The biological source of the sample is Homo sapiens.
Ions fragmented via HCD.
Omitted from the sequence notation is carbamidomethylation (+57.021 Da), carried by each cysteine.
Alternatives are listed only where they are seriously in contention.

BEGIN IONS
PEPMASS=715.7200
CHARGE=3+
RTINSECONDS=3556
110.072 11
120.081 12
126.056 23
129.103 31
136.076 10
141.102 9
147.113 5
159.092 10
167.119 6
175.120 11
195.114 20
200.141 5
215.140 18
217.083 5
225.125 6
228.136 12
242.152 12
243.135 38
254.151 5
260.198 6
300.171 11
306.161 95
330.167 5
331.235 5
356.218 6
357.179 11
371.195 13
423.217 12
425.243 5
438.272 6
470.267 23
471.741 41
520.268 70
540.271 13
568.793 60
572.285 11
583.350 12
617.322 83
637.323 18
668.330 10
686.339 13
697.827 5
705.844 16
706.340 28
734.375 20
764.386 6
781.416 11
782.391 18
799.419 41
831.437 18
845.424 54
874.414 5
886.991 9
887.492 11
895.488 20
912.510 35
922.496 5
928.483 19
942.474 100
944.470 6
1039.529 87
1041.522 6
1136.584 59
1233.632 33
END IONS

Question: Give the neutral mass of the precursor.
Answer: The calculation (m/z − 1.00728) × 3 returns 2144.138 Da.

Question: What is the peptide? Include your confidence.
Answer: IELNISEIPPPPPVEVDMR (99%)

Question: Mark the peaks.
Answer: 175.120: y1; 306.161: y2; 845.424: y7; 423.217: y7++; 942.474: y8; 471.741: y8++; 1039.529: y9; 520.268: y9++; 1136.584: y10; 568.793: y10++; 1233.632: y11; 617.322: y11++; 243.135: b2; 356.218: b3; 470.267: b4; 583.350: b5; 799.419: b7; 912.510: b8; 225.125: b2-H2O; 781.416: b7-H2O; 782.391: b7-NH3; 895.488: b8-NH3; 215.140: a2; 167.119: PP-CO internal; 195.114: PP internal; 200.141: LN-CO internal; 217.083: SE internal; 228.136: LN internal; 330.167: ISE internal; 357.179: ELN internal; 425.243: PVEV internal; 540.271: PVEVD internal; 637.323: PPVEVD internal

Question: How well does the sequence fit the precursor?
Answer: Theory gives m/z 715.7135; the error is then +9.0 ppm.

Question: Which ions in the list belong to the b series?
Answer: b2, b3, b4, b5, b7 and b8.